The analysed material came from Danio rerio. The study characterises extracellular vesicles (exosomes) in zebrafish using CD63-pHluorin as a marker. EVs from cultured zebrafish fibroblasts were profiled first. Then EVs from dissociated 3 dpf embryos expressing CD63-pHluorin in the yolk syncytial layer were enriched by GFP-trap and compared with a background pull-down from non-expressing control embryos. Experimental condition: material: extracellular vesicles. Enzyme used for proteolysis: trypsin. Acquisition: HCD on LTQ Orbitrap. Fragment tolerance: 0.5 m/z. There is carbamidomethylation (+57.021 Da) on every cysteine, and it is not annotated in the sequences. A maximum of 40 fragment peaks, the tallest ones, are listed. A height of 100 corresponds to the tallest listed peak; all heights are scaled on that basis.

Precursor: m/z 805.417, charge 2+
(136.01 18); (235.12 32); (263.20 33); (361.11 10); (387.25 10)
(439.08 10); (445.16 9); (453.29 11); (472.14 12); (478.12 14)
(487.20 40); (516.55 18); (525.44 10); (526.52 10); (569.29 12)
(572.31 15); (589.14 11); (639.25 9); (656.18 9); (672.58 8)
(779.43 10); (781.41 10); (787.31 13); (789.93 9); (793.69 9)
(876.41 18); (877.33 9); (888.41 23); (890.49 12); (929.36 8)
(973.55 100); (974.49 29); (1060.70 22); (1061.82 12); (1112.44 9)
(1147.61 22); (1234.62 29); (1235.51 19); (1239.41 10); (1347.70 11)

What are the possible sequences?
VYLSSSPPPLSSYGR, probability 99%

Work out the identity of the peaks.
* 136.01 = Imm-Y
* 235.12 = a(2)
* 263.20 = b(2)
* 439.08 = y(8)(2+)
* 445.16 = b(4)-H2O
* 487.20 = y(9)(2+)
* 569.29 = y(5)
* 779.43 = y(7)
* 876.41 = y(8)
* 877.33 = y(8) isotope
* 973.55 = y(9)
* 974.49 = y(9) isotope
* 1060.70 = y(10)
* 1061.82 = y(10) isotope
* 1147.61 = y(11)
* 1234.62 = y(12)
* 1235.51 = y(12) isotope
* 1347.70 = y(13)